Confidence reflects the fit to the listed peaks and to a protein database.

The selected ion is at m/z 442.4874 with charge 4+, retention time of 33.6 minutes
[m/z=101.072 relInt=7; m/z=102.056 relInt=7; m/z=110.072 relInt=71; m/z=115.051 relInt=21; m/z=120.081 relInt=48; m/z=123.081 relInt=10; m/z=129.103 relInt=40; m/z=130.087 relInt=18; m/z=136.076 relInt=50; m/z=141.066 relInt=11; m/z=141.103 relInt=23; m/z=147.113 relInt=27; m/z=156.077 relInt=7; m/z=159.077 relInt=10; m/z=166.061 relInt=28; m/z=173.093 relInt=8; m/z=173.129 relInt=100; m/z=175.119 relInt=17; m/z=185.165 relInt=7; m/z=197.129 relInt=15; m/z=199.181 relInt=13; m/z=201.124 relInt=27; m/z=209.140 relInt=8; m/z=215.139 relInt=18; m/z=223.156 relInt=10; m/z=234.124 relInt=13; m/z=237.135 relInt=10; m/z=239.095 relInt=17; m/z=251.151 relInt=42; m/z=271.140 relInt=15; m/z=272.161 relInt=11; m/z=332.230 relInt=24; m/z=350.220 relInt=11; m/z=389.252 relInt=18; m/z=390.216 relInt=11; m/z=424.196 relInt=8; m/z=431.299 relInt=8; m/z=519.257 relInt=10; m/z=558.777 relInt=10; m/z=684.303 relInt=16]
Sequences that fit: {"IHVVDEHTGQYVK[GG]K": 0.90}
Modified residues: a diglycine remnant of ubiquitin on K13 | Share of listed intensity explained: 39% | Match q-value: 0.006 | Observed mass: 1765.920 Da | Residues whose order the peaks leave open: I1-H2, V4-Q10, Y11-V12
Matched peaks:
immonium Q	101.072
immonium E	102.056
immonium H	110.072
y1-H2O	129.103
y1-NH3	130.087
immonium Y	136.076
y1	147.113
a2	223.156
b2	251.151
b3	350.220
y2	389.252
int HTGQ	424.196
b10++	558.777

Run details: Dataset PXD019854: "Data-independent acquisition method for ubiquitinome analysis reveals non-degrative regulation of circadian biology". Taxon: Homo sapiens. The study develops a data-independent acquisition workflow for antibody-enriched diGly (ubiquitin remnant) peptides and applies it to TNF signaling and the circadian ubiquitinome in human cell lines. Recorded for this sample: strain: U2OS; material: cells; treatment: MG132 (proteasome inhibitor); dose: 10 µM; time: 4 h; medium: DMEM with 10% fetal bovine serum; extract: diGly (K-ε-GG) antibody enrichment; fraction: pool P1. Proteins were cut into peptides with trypsin. The peptide ions were fragmented by HCD; the mass spectrometer was Q Exactive.